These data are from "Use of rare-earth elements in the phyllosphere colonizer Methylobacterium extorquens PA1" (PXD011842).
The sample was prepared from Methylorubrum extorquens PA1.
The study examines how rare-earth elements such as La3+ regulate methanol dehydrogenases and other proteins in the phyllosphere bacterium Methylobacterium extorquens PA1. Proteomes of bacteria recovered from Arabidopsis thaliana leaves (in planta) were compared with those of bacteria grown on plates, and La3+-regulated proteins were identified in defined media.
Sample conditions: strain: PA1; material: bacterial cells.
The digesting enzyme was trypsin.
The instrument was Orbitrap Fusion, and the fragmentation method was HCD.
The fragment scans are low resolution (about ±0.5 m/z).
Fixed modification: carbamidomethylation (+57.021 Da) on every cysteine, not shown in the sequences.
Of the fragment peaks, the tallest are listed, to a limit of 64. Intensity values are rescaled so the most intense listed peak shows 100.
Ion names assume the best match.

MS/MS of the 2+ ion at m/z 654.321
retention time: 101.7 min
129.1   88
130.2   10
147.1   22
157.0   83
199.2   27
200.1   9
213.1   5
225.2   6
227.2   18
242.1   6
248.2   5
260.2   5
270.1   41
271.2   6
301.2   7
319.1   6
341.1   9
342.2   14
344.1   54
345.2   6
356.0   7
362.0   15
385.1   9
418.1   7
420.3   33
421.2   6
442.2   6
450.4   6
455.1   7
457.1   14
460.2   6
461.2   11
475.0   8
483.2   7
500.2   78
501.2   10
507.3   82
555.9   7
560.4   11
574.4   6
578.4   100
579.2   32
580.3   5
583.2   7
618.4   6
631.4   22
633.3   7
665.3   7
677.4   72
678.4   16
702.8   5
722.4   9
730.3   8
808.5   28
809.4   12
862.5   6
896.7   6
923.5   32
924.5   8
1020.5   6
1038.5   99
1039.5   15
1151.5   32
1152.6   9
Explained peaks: 129.1 [a1]; 147.1 [y1]; 157.0 [b1]; 260.2 [y2]; 270.1 [b2]; 385.1 [b3]; 420.3 [y3]; 421.2 [y3+i]; 500.2 [b4]; 501.2 [b4+i]; 507.3 [y4]; 560.4 [y5-H2O]; 578.4 [y5]; 579.2 [y5+i]; 631.4 [b5]; 677.4 [y6]; 678.4 [y6+i]; 730.3 [b6]; 808.5 [y7]; 809.4 [y7+i]; 923.5 [y8]; 924.5 [y8+i]; 1038.5 [y9]; 1039.5 [y9+i]; 1151.5 [y10]; 1152.6 [y10+i]
Best match: (+43.01)-LIDDMVASCLK (90%)
Modified residues: carbamylation on the N-terminus | Formula: C54H94N14O19S2 | Monoisotopic mass: 1306.6261 Da | Matched intensity: 73% | Backbone bonds with an ion: 10 of 10 | Measured neutral mass: 1306.627 Da